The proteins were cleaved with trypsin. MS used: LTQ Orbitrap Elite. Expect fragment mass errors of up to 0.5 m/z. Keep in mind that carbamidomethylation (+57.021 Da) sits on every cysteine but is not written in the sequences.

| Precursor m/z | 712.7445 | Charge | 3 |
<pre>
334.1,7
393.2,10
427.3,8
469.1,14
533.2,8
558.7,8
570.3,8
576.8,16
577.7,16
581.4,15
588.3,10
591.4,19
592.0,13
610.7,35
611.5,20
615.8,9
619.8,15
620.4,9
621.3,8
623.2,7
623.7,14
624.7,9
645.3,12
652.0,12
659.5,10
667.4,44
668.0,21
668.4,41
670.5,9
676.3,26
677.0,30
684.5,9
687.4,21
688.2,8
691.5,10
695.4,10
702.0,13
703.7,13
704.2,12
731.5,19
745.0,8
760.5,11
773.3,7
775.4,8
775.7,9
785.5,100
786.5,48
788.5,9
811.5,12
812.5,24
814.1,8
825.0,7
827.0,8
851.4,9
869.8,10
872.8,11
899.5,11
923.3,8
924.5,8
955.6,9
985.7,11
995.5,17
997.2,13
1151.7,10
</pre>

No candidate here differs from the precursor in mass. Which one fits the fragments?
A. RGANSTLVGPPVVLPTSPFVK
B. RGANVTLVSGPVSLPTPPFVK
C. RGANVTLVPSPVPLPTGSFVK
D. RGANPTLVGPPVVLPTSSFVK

Option: B; peptide: RGANVTLVSGPVSLPTPPFVK. Matched ions (b and y): 8 for A, 14 for B, 6 for C and 6 for D.

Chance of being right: 99%
Labelled peaks: y3+ (393.2) | y5-NH3+ (570.3) | b6-H2O+ (581.4) | y11++ (591.4) | b13-H2O++ or y12-H2O++ (610.7) | y12++ or b13++ (619.8) | b14-H2O++ (667.4) | y6-H2O+ (670.5) | b14++ (676.3) | b7-NH3+ (695.4) | b16++ (775.7) | y7+ (785.5) | y7+ iso1 (786.5) | b8+ (811.5) | y17++ (869.8) | b18++ (872.8) | b10+ (955.6) | y9+ (985.7) | b20++ (995.5) | b12+ (1151.7)